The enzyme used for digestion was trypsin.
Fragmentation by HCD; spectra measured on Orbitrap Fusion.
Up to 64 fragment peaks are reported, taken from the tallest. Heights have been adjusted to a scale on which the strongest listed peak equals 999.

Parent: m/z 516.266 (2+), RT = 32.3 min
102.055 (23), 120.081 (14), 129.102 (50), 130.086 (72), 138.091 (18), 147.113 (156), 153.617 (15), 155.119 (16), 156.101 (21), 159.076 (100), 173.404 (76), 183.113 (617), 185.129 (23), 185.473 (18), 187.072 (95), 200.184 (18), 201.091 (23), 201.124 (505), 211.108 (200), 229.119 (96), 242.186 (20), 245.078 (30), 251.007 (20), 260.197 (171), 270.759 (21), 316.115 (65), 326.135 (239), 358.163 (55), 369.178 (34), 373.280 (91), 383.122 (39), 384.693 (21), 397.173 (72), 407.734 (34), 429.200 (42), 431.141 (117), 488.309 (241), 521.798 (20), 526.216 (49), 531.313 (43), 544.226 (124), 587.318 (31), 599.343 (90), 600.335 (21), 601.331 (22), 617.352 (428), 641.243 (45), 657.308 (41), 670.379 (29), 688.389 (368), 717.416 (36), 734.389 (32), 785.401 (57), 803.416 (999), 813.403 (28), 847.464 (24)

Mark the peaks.
803.416 y7
201.124 a2
617.352 y5
688.389 y6
488.309 y4
326.135 b3-H2O
211.108 b2-H2O
260.197 y2
147.113 y1
544.226 b5
431.141 int. DAED
159.076 int. DA-CO
229.119 b2
187.072 int. DA
373.280 y3
599.343 y5-H2O
397.173 b4-H2O
130.086 y1-NH3
316.115 int. DAE
785.401 y7-H2O
358.163 int. EDL
129.102 y1-H2O
526.216 b5-H2O
641.243 b6-H2O
429.200 int. AEDL
245.078 int. ED
670.379 y6-H2O
102.055 a1
242.186 y2-H2O

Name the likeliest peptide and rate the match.
- EVDAEDLLK, 99%